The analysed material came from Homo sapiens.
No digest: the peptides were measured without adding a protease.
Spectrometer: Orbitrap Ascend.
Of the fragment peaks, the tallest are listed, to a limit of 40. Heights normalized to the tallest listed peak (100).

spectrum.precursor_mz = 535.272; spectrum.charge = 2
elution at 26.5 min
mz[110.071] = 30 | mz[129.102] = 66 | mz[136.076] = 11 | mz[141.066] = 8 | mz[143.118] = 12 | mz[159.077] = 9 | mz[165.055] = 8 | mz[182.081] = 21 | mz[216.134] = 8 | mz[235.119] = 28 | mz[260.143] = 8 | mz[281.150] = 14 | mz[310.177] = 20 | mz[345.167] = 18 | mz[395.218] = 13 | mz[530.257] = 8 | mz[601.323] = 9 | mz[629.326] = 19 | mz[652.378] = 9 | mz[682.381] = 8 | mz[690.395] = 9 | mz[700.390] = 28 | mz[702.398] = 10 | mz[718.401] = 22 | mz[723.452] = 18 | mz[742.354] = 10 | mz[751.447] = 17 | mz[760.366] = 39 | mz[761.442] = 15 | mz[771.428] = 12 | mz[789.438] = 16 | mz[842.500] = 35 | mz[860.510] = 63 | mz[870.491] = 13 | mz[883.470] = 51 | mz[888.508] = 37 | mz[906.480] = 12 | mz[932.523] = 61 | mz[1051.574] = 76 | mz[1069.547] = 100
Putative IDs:
#1 GESKQVMKY (0.99)
Elemental formula: C46H76N12O15S; Theoretical neutral mass: 1068.5274 Da; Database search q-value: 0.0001; Measured neutral mass: 1068.529 Da; Stretches of unproven order: G1-E2, S3-Q5
Fragment ions: 182.081 y1, 310.177 y2, 883.470 y7, 530.257 b5, 629.326 b6, 760.366 b7, 742.354 b7-H2O, 159.077 a2, 136.076 Y immonium
Another precursor seems to contribute: HPQQKVAVY (2+), giving 235.119 b2, 281.150 y2, 718.401 b6, 789.438 b7, 888.508 b8, 932.523 y8